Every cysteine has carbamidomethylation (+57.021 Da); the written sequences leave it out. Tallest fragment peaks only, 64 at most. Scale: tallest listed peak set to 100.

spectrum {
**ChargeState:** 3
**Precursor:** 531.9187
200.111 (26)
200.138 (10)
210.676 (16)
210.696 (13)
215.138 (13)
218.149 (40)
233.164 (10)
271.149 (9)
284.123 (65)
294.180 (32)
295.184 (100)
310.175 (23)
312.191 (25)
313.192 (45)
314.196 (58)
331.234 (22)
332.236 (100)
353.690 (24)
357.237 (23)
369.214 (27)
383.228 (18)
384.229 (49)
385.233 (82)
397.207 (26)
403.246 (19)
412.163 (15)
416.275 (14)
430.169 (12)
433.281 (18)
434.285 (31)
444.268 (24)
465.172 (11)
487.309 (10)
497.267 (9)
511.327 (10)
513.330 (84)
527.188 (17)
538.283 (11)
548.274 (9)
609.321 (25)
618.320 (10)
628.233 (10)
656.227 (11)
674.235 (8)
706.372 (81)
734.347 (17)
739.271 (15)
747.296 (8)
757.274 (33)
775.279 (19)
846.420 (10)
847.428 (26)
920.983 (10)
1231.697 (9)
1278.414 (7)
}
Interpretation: EYHDETLPADIYK
Confidence: very high
Elemental formula: C72H104N16O25
Theoretical neutral mass: 1592.7359 Da
Error: -1.0 ppm
Matched intensity: 19%
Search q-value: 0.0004
Measured neutral mass: 1592.734 Da
Residues whose order the peaks leave open: E1-H3, D4-E5, D10-I11, Y12-K13
Interpreted peaks: 310.175 [y2+]; 538.283 [y4+]; 609.321 [y5+]; 706.372 [y6+]; 353.690 [y6++]; 430.169 [b3+]; 674.235 [b5+]; 775.279 [b6+]; 412.163 [b3-H2O+]; 527.188 [b4-H2O+]; 656.227 [b5-H2O+]; 757.274 [b6-H2O+]

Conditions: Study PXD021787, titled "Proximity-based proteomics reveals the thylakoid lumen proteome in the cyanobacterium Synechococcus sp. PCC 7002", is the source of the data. The study covers Synechococcus sp. and Picosynechococcus sp. PCC 7002. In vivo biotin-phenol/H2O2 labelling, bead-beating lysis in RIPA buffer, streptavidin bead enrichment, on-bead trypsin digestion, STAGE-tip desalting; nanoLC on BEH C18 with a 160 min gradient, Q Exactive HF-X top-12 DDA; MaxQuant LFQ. Experimental condition: strain: PCC 7002; material: cells; medium: A+ medium, 37 °C, continuous light; treatment: biotin-phenol 2.5 mM 30 min then H2O2 10 mM 1 min (APEX2 labelling); extract: streptavidin enrichment of biotinylated proteins, on-bead trypsin digest. Digestion: trypsin. What were the spectra measured on? Q Exactive HF-X. Fragment m/z values are singly charged equivalents where a charge could be assigned, and as recorded otherwise.